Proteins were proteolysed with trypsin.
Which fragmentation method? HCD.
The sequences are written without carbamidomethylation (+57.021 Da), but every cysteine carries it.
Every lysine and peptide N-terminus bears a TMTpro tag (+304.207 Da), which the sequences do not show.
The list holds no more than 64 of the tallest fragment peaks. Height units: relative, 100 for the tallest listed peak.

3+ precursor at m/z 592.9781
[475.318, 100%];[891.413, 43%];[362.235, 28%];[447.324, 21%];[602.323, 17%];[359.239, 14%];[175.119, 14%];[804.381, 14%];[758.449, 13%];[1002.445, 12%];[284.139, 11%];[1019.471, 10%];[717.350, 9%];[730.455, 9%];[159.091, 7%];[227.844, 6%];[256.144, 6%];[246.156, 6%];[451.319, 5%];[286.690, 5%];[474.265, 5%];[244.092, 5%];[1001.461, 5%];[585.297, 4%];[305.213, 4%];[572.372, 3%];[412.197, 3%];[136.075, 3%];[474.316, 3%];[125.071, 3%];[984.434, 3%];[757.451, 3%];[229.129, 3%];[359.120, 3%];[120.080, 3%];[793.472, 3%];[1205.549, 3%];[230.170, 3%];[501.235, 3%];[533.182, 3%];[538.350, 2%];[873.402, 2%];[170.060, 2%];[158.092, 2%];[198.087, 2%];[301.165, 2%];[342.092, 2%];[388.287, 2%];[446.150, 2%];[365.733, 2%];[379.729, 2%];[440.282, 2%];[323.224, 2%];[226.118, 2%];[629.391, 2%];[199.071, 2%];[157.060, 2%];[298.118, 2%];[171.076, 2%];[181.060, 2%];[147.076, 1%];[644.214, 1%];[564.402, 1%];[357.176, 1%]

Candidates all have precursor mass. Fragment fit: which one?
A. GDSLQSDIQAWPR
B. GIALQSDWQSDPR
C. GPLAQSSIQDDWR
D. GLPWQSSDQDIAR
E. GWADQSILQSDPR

Candidate D. b and y ions matched: 2 for A, 3 for B, 4 for C, 14 for D and 2 for E.

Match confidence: firm
Fragment matches:
475.318  b_2
891.413  y_8
362.235  b_1
447.324  a_2
602.323  y_5
359.239  y_3
175.119  y_1
804.381  y_7
758.449  b_4
1002.445  y_9-NH3
284.139  internal PW
1019.471  y_9
717.350  y_6
730.455  a_4
159.091  Imm-W
256.144  internal PW-CO
246.156  y_2
474.265  y_4
244.092  internal DQ
1001.461  y_9-H2O
585.297  y_5-NH3
305.213  whole tag
572.372  b_3
412.197  internal PWQ
229.129  y_2-NH3
359.120  internal DQD
1205.549  y_10
501.235  y_9-H2O++
873.402  y_8-H2O
158.092  y_1-NH3
446.150  internal SDQD
357.176  internal QDI